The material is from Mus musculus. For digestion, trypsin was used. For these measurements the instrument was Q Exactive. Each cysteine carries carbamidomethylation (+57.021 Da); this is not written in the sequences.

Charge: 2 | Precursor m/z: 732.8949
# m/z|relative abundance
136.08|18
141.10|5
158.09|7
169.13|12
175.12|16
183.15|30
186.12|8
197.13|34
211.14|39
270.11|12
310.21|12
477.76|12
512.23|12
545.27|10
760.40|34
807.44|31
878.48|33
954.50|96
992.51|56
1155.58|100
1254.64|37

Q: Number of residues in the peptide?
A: Peptide length = 13 residues.

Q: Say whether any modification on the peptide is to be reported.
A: No, none.

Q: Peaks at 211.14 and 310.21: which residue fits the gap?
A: It works out to 99.07, which fits valine (V) (residue mass 99.07).

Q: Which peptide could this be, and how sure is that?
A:
  LPVYNAEVVAAYR 0.99

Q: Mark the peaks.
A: 175.12 y1 +R; 807.44 y7; 878.48 y8 +A; 992.51 y9 +N; 1155.58 y10 +Y; 1254.64 y11 +V; 211.14 b2 +LP; 310.21 b3 +V; 158.09 y1-NH3; 183.15 a2; 169.13 internal-PV-CO; 197.13 internal-PV; 545.27 internal-PVYNA; 136.08 Imm-Y

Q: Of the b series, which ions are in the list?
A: b2 and b3.

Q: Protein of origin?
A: Myosin-6 (Myh6, Q02566), residues 131 to 143; number of other genes with the same peptide: 2.